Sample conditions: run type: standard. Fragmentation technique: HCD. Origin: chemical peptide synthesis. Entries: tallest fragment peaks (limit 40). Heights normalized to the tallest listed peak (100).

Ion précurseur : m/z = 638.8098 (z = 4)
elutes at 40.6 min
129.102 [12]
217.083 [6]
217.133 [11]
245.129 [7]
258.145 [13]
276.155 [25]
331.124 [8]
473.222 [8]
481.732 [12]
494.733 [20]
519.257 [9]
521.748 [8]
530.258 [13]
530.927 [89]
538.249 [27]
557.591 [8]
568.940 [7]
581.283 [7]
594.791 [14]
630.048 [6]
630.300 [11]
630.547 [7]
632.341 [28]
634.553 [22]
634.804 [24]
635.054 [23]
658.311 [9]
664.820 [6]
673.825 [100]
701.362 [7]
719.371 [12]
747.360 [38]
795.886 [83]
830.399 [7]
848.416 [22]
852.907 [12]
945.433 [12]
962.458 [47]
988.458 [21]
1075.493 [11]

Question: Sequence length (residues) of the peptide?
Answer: Number of residues: 23.

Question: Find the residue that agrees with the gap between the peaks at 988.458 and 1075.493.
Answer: The separation is 87.035, consistent with serine (S) at residue mass 87.032.

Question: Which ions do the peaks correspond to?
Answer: 276.155 (y2 +EK) | 988.458 (y8) | 494.733 (y8²⁺) | 1075.493 (y9 +S) | 538.249 (y9²⁺) | 594.791 (y10²⁺ +L) | 673.825 (y12²⁺ +AS) | 747.360 (y13²⁺ +F) | 795.886 (y14²⁺ +P) | 530.927 (y14³⁺) | 852.907 (y15²⁺ +N) | 568.940 (y15³⁺) | 258.145 (b2 +KE) | 519.257 (b5 +GFG) | 632.341 (b6 +L) | 719.371 (b7 +S) | 848.416 (b8 +E) | 962.458 (b9 +N) | 481.732 (b9²⁺) | 530.258 (b10²⁺ +P) | 129.102 (y1-H2O) | 664.820 (y12-H2O²⁺) | 701.362 (b7-H2O) | 830.399 (b8-H2O) | 945.433 (b9-NH3) | 473.222 (b9-NH3²⁺) | 521.748 (b10-NH3²⁺) | 634.553 (precursor-NH3⁴⁺) | 217.083 (int SE) | 217.133 (int PF-CO) | 245.129 (int PF) | 331.124 (int SEN) | 634.804 (precursor-NH3⁴⁺ iso1) | 635.054 (precursor-NH3⁴⁺ iso2)

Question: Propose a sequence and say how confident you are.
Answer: KEGFGLSENPFASLSPDEQKDEK (almost certain)

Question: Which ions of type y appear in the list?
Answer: y2, y8, y9, y10, y12, y13, y14 and y15.

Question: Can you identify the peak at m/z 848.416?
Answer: Ion: b8. m/z: 848.416. Corresponds to the first 8 residues (KEGFGLSE), charge 1+.